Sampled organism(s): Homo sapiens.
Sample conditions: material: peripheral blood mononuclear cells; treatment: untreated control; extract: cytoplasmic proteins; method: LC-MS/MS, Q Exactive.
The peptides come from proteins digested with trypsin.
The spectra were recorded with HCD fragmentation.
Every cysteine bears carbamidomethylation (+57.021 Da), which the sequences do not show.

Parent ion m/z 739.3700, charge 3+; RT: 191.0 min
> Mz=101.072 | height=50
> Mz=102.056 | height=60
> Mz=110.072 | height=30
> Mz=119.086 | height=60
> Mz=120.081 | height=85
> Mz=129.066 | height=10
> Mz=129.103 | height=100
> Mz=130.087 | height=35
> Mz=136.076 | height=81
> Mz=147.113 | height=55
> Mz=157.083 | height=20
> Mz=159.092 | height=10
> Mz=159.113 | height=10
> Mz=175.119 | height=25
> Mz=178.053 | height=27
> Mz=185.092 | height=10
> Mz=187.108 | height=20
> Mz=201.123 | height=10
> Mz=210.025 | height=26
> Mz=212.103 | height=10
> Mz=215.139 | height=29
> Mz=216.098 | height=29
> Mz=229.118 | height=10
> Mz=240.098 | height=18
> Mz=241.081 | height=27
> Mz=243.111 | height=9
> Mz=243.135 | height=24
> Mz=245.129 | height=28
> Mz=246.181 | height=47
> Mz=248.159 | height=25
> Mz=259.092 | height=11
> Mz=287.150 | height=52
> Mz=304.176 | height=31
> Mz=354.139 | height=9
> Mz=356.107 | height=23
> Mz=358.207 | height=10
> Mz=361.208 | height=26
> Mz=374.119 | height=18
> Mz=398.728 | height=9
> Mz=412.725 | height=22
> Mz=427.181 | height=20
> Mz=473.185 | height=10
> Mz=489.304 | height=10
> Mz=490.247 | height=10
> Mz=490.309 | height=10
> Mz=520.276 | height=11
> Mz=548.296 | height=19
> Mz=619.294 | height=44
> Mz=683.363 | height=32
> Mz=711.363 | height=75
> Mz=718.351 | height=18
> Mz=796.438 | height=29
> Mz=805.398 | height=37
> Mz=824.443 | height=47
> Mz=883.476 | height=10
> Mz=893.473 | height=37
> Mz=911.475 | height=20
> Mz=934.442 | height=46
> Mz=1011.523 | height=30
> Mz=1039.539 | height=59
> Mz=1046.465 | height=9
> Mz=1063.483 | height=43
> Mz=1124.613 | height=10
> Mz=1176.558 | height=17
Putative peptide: FRPFYLSQLEESVEEDVK with an M+1 precursor
Match confidence: 90%
Modifications: none
Calculated monoisotopic mass: 2214.0845 Da
Matched intensity: 77%
Backbone bonds with an ion: 15 of 17
Fragment matches:
> Mz=101.072 | height=50 | ann=imm Q
> Mz=102.056 | height=60 | ann=imm E
> Mz=110.072 | height=30 | ann=?
> Mz=119.086 | height=60 | ann=?
> Mz=120.081 | height=85 | ann=imm F
> Mz=129.066 | height=10 | ann=?
> Mz=129.103 | height=100 | ann=y1-H2O
> Mz=130.087 | height=35 | ann=y1-NH3
> Mz=136.076 | height=81 | ann=imm Y
> Mz=147.113 | height=55 | ann=y1
> Mz=157.083 | height=20 | ann=?
> Mz=159.092 | height=10 | ann=?
> Mz=159.113 | height=10 | ann=internal SV-CO
> Mz=175.119 | height=25 | ann=?
> Mz=178.053 | height=27 | ann=?
> Mz=185.092 | height=10 | ann=?
> Mz=187.108 | height=20 | ann=internal SV
> Mz=201.123 | height=10 | ann=internal LS
> Mz=210.025 | height=26 | ann=?
> Mz=212.103 | height=10 | ann=?
> Mz=215.139 | height=29 | ann=internal LE-CO
> Mz=216.098 | height=29 | ann=internal SQ
> Mz=229.118 | height=10 | ann=internal VE
> Mz=240.098 | height=18 | ann=?
> Mz=241.081 | height=27 | ann=internal EE-H2O
> Mz=243.111 | height=9 | ann=?
> Mz=243.135 | height=24 | ann=internal LE
> Mz=245.129 | height=28 | ann=internal PF
> Mz=246.181 | height=47 | ann=y2
> Mz=248.159 | height=25 | ann=?
> Mz=259.092 | height=11 | ann=internal EE
> Mz=287.150 | height=52 | ann=b2-NH3
> Mz=304.176 | height=31 | ann=b2
> Mz=354.139 | height=9 | ann=?
> Mz=356.107 | height=23 | ann=internal EED-H2O
> Mz=358.207 | height=10 | ann=?
> Mz=361.208 | height=26 | ann=y3
> Mz=374.119 | height=18 | ann=internal EED
> Mz=398.728 | height=9 | ann=?
> Mz=412.725 | height=22 | ann=b6++
> Mz=427.181 | height=20 | ann=?
> Mz=473.185 | height=10 | ann=internal VEED
> Mz=489.304 | height=10 | ann=?
> Mz=490.247 | height=10 | ann=y4
> Mz=490.309 | height=10 | ann=?
> Mz=520.276 | height=11 | ann=b8++
> Mz=548.296 | height=19 | ann=b4
> Mz=619.294 | height=44 | ann=y5
> Mz=683.363 | height=32 | ann=a5
> Mz=711.363 | height=75 | ann=b5
> Mz=718.351 | height=18 | ann=y6
> Mz=796.438 | height=29 | ann=?
> Mz=805.398 | height=37 | ann=y7
> Mz=824.443 | height=47 | ann=b6
> Mz=883.476 | height=10 | ann=?
> Mz=893.473 | height=37 | ann=b7-H2O
> Mz=911.475 | height=20 | ann=b7
> Mz=934.442 | height=46 | ann=y8
> Mz=1011.523 | height=30 | ann=?
> Mz=1039.539 | height=59 | ann=b8
> Mz=1046.465 | height=9 | ann=y9-NH3
> Mz=1063.483 | height=43 | ann=y9
> Mz=1124.613 | height=10 | ann=?
> Mz=1176.558 | height=17 | ann=y10